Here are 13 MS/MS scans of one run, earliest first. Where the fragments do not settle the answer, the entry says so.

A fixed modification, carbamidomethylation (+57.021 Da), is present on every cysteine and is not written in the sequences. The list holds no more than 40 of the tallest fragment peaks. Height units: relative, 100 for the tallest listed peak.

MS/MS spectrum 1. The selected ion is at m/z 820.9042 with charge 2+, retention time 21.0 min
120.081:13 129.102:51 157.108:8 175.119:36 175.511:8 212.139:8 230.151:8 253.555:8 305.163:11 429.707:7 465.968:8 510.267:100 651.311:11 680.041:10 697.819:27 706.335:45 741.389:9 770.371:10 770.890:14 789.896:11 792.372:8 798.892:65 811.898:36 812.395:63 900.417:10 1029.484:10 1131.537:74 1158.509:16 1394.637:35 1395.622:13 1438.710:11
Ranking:
1) TKPREEQFN[+0.9840]STFR (99%)
Modifications: deamidation on N9
Chemical formula: C71H109N21O24
Cleavages seen: 7 of 12
Source protein: Immunoglobulin heavy constant gamma 2 (IGHG2, P01859)
Fragment ions: Imm-F at 120.081, y1-H2O at 157.108, y1 at 175.119, b2-H2O at 212.139, b2 at 230.151, y2-NH3 at 305.163, y4 at 510.267, b11-H2O++ at 651.311, y11-NH3++ at 697.819, y11++ at 706.335, b6 at 741.389, y12++ at 770.371, p-H2O++ at 811.898, p-NH3++ at 812.395, y7 at 900.417, y8 at 1029.484, b9 at 1131.537, y9 at 1158.509, y11-NH3 at 1394.637

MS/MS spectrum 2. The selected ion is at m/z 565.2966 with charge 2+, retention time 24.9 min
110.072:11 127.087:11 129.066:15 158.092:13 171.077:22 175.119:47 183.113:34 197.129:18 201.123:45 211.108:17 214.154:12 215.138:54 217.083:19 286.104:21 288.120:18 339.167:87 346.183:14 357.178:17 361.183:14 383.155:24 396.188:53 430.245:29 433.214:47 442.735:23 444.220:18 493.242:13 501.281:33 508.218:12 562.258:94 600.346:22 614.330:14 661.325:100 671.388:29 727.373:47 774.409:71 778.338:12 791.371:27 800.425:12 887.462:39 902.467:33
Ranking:
1) EISEAVAPGTR (99%)
Modifications: none
Chemical formula: C47H80N14O18
Cleavages seen: 7 of 10
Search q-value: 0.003
Source protein: Protocadherin gamma-C3 (PCDHGC3, Q9UN70)
Specificity: one end was not made by the enzyme
Fragment ions: y1-NH3 at 158.092, y1 at 175.119, a2 at 215.138, int(SEA) at 288.120, y4 at 430.245, y5 at 501.281, y6 at 600.346, y7 at 671.388, y8 at 800.425, y9 at 887.462

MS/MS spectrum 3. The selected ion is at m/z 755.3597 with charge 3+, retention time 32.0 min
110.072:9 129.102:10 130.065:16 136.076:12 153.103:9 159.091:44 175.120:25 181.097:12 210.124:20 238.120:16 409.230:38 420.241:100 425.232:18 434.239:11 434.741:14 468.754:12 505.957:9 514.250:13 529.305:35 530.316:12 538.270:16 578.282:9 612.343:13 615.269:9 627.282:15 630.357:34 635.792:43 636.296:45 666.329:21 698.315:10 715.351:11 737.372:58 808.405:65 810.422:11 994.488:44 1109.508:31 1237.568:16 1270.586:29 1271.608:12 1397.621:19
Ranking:
1) RATTVTGT[-18.0106]PCQDWAAQEPHR (75%)
2) RATTVT[-18.0106]GTPCQDWAAQEPHR (10%)
3) anything else (15%)
Source protein: Plasminogen (PLG, P00747)
Fragment ions, taking the likeliest candidate: Imm-H at 110.072, int(T[-18.0106]P-CO) at 153.103, Imm-W at 159.091, y1 at 175.120, int(T[-18.0106]P) at 181.097, int(GT[-18.0106]P) at 238.120, y3 at 409.230, b9-H2O++ at 425.232, b9++ at 434.239, b10++ at 514.250, b5 at 529.305, y4 at 538.270, b11++ at 578.282, b6-H2O at 612.343, b12-NH3++ at 627.282, b6 at 630.357, b12++ at 635.792, b12++ 13C at 636.296, y5 at 666.329, y6 at 737.372, y7 at 808.405, y8 at 994.488, y9 at 1109.508, y10 at 1237.568, b12 at 1270.586, y11 at 1397.621

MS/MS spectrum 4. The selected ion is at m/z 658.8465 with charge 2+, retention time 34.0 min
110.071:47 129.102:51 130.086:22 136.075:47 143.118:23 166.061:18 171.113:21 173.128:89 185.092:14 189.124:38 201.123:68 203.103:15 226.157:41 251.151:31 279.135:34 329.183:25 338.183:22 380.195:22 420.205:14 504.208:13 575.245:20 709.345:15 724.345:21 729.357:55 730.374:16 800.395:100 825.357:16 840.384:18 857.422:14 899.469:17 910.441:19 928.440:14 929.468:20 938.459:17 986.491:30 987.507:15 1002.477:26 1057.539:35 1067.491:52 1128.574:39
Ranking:
1) TVQPKPDYGAAVA (99%)
Modifications: none
Chemical formula: C59H93N15O19
Cleavages seen: 6 of 12
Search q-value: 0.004
Source protein: Aminoacylase-1 (ACY1, Q03154)
Specificity: one end was not made by the enzyme
Fragment ions: Imm-Y at 136.075, y2-H2O at 171.113, a2 at 173.128, y2 at 189.124, b2 at 201.123, b3 at 329.183, int(PDYGA) at 504.208, int(PDYGAA) at 575.245, b8 at 929.468, b9 at 986.491, b10 at 1057.539, b11 at 1128.574

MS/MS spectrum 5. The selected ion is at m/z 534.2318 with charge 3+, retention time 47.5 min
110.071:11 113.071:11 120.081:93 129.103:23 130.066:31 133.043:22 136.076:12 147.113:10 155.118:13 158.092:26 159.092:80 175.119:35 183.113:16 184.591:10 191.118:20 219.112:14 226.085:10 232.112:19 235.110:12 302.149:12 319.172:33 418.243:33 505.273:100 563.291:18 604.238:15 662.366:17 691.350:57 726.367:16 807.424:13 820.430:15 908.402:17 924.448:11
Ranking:
1) FASGDSGAGCWSVSGR (90%)
Modifications: only the fixed ones
Chemical formula: C66H97N21O24S
Cleavages seen: 7 of 15
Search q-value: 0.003
Source protein: Tripeptidyl-peptidase 1 (TPP1, O14773)
Specificity: one end was not made by the enzyme
Fragment ions: Imm-F at 120.081, Imm-C(cam) at 133.043, y1-NH3 at 158.092, Imm-W at 159.092, y1 at 175.119, a2 at 191.118, b2 at 219.112, y3 at 319.172, y4 at 418.243, y5 at 505.273, b7-H2O at 604.238, y6 at 691.350, y8 at 908.402

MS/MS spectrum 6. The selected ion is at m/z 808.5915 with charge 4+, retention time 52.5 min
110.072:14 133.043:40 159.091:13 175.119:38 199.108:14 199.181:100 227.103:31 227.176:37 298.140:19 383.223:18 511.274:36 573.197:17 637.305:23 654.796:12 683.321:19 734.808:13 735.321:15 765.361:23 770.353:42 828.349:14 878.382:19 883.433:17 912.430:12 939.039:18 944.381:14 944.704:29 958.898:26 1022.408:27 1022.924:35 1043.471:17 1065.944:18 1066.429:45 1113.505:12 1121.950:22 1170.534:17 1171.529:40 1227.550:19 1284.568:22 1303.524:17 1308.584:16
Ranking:
1) LLSSPEACN[+0.9840]QSGACTWCHGACLSGDQAHR (45%)
2) LLSSPEACNQ[+0.9840]SGACTWCHGACLSGDQAHR (10%)
3) anything else (45%)
Fragment ions, taking the likeliest candidate: Imm-H at 110.072, Imm-C(cam) at 133.043, Imm-W at 159.091, y1 at 175.119, int(PE-CO) at 199.108, a2 at 199.181, int(PE) at 227.103, b2 at 227.176, int(PEA) at 298.140, b4-H2O at 383.223, y4 at 511.274, int(PEACN[+0.9840]) at 573.197, y12++ at 654.796, y6 at 683.321, y13++ at 734.808, y7 at 770.353, y15++ at 878.382, y8 at 883.433, y25+++ at 944.381, y18++ at 1022.408, y9 at 1043.471, y19++ at 1065.944, y11 at 1171.529, b12-H2O at 1227.550, b24++ at 1303.524, y12 at 1308.584

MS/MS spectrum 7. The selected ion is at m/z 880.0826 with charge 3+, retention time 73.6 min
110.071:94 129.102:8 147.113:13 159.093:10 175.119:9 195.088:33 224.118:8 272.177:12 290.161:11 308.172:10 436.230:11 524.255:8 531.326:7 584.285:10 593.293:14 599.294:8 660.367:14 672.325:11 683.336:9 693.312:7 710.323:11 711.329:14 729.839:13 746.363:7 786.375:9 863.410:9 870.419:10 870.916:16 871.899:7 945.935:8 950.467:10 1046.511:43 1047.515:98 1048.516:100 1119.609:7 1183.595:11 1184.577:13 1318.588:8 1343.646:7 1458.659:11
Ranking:
1) HGIQYFNN[+0.9840]NTQHSSLFM[+15.9949]LNEVK (25%)
2) HGIQYFNNN[+0.9840]TQHSSLFM[+15.9949]LNEVK (25%)
3) HGIQYFN[+0.9840]NNTQHSSLFM[+15.9949]LNEVK (20%)
4) HGIQYFNNNTQ[+0.9840]HSSLFM[+15.9949]LNEVK (15%)
5) anything else (15%)
Source protein: Kininogen-1 (KNG1, P01042)
Fragment ions, taking the likeliest candidate: Imm-H at 110.071, y1-H2O at 129.102, y1 at 147.113, b2 at 195.088, b3-H2O at 290.161, b3 at 308.172, b4 at 436.230, b5 at 599.294, b6 at 746.363, b15++ at 871.899, y10-CH4SO at 1119.609, y10 at 1183.595, b11 at 1318.588

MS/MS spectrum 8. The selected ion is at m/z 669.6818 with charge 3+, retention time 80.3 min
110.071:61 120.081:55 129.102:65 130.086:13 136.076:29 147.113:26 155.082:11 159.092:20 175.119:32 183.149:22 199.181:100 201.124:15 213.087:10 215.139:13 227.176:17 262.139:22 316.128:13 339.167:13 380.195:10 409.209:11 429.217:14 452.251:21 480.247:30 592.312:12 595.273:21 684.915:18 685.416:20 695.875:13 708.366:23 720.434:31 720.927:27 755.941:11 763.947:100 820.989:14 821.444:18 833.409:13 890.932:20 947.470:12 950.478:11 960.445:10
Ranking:
1) LIDNN[+0.9840]KTEKEILDAFDK (50%)
2) LIDN[+0.9840]NKTEKEILDAFDK (40%)
Source protein: Prosaposin (PSAP, P07602)
Fragment ions, taking the likeliest candidate: Imm-F at 120.081, y1-H2O at 129.102, y1-NH3 at 130.086, y1 at 147.113, a2 at 199.181, b2 at 227.176, y2 at 262.139, y3 at 409.209, y4 at 480.247, y5 at 595.273, y6 at 708.366, y7 at 821.444, y14++ at 833.409, y15++ at 890.932, y16++ at 947.470, y8 at 950.478

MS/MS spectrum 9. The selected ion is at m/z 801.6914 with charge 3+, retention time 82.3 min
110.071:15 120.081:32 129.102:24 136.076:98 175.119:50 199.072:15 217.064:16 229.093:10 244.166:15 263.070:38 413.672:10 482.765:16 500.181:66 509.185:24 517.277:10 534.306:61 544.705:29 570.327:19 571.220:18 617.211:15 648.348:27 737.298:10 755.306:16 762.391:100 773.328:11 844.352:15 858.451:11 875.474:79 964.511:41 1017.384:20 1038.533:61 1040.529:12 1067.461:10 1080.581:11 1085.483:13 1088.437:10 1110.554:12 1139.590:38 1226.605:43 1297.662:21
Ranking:
1) M[+15.9949]DPPCTN[+0.9840]TTAASTYLNNPYVR (90%)
Modifications: oxidation on M1 and deamidation on N7
Chemical formula: C101H155N27O37S2
Cleavages seen: 11 of 20
Source protein: Lysosomal protective protein (CTSA, P10619)
Fragment ions: Imm-Y at 136.076, y1 at 175.119, b2-CH4SO at 199.072, int(NN) at 229.093, b2 at 263.070, y4-NH3 at 517.277, y4 at 534.306, int(PPCTN[+0.9840]) at 571.220, b5 at 617.211, y5 at 648.348, y6 at 762.391, y7-NH3 at 858.451, y7 at 875.474, b9-H2O at 1017.384, y8 at 1038.533, y9 at 1139.590, y10 at 1226.605, y11 at 1297.662

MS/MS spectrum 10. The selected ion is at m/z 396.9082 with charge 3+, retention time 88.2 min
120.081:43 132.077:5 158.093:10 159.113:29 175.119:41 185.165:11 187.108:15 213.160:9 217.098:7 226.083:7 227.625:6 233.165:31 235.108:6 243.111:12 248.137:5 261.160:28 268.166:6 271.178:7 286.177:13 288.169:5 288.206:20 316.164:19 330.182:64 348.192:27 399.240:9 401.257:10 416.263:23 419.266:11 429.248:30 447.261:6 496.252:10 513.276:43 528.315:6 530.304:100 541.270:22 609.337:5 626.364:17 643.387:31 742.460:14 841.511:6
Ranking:
1) LFSVVINQLR (99%)
Modifications: none
Chemical formula: C55H93N15O14
Cleavages seen: 8 of 9
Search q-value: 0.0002
Source protein: Polymeric immunoglobulin receptor (PIGR, P01833)
Specificity: one end was not made by the enzyme
Fragment ions: Imm-F at 120.081, y1-NH3 at 158.093, int(SV-CO) at 159.113, y1 at 175.119, int(VI-CO) at 185.165, int(SV) at 187.108, int(VI) at 213.160, int(FS-H2O) at 217.098, a2 at 233.165, int(FS) at 235.108, int(NQ) at 243.111, b2 at 261.160, int(SVV-H2O) at 268.166, y2-NH3 at 271.178, int(SVV) at 286.177, y2 at 288.206, b3-H2O at 330.182, b3 at 348.192, y3-NH3 at 399.240, y3 at 416.263, a4 at 419.266, b4-H2O at 429.248, b4 at 447.261, y4-NH3 at 513.276, b5-H2O at 528.315, y4 at 530.304, y5-NH3 at 626.364, y5 at 643.387, y6 at 742.460

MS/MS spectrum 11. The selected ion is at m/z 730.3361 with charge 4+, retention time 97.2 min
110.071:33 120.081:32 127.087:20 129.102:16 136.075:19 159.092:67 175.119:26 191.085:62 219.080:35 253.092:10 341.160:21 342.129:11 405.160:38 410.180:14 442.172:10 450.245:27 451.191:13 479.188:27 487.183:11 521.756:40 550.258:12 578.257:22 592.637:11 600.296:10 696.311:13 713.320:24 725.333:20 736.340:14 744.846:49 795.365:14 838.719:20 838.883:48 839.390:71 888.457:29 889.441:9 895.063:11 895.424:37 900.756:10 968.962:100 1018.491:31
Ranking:
1) M[+15.9949]AWPEDHVFISTPSFN[+0.9840]YTGRDFQR (95%)
Modifications: oxidation on M1 and deamidation on N16
Chemical formula: C132H184N34O40S
Cleavages seen: 12 of 23
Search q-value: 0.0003
Source protein: Phosphatidylcholine-sterol acyltransferase (LCAT, P04180)
Fragment ions: Imm-H at 110.071, Imm-F at 120.081, Imm-Y at 136.075, Imm-W at 159.092, y1 at 175.119, a2 at 191.085, b2 at 219.080, int(DH) at 253.092, b3-CH4SO at 341.160, int(PED) at 342.129, b3 at 405.160, b7++ at 442.172, y3 at 450.245, int(PEDH) at 479.188, y8++ at 521.756, int(PEDHV) at 578.257, y11++ at 696.311, y12-NH3++ at 736.340, y12++ at 744.846, y13++ at 795.365, y21+++ at 838.719, y14++ at 838.883, y14++ 13C at 839.390, y15++ at 895.424, y22+++ at 900.756, y16++ at 968.962, y17++ at 1018.491

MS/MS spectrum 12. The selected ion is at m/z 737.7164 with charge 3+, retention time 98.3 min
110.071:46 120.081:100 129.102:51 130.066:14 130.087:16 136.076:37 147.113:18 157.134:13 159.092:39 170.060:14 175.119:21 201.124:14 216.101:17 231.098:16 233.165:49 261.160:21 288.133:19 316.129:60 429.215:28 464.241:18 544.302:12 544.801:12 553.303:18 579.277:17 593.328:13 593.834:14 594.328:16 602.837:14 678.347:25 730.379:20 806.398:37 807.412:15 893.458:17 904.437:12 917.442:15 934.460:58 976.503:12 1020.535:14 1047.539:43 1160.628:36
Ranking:
1) FLTEVEKN[+0.9840]ATALYHVEAFK (75%)
2) anything else (25%)
Fragment ions: Imm-H at 110.071, Imm-F at 120.081, y1-H2O at 129.102, y1-NH3 at 130.087, Imm-Y at 136.076, y1 at 147.113, a2 at 233.165, b2 at 261.160, y5 at 593.328, y6 at 730.379, y7 at 893.458, y10-H2O at 1160.628

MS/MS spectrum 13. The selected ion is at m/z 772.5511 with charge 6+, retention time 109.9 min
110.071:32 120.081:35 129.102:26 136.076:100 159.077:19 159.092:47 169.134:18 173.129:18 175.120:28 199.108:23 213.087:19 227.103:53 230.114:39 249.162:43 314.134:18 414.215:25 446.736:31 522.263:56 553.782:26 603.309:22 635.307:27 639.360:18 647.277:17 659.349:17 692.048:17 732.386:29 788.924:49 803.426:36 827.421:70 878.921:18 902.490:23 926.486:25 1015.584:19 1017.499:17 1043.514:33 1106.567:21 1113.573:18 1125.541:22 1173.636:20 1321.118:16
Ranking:
1) HLRDEIQVN[+0.9840]KTQIPDTVTQYSELYHDFTTTQVGMHDIVR as its M+1 isotope (90%)
Modifications: deamidation on N9
Chemical formula: C202H314N56O67S
Cleavages seen: 10 of 38
Source protein: Amino acid transporter heavy chain SLC3A1 (SLC3A1, Q07837)
Fragment ions: Imm-H at 110.071, Imm-F at 120.081, Imm-Y at 136.076, y1 at 175.120, int(PD) at 213.087, int(TQ) at 230.114, int(PDT) at 314.134, y7++ at 414.215, b7++ at 446.736, b9++ at 553.782, y5 at 639.360, b11-H2O++ at 659.349, b12++ at 732.386, b13++ at 788.924, y7 at 827.421, y15++ at 878.921, y8 at 926.486, b9 at 1106.567, y22++ at 1321.118

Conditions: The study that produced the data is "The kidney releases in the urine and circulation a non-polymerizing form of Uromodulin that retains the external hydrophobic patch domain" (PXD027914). The analysed material came from Homo sapiens. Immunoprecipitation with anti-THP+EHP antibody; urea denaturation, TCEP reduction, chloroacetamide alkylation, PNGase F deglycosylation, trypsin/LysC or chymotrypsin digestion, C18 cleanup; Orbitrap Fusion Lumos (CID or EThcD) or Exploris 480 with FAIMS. Conditions of this sample: material: urine; method: Orbitrap Exploris 480, FAIMS 3 compensation voltages, 180 min gradient. Digestion was done with trypsin. How were the ions fragmented? By HCD.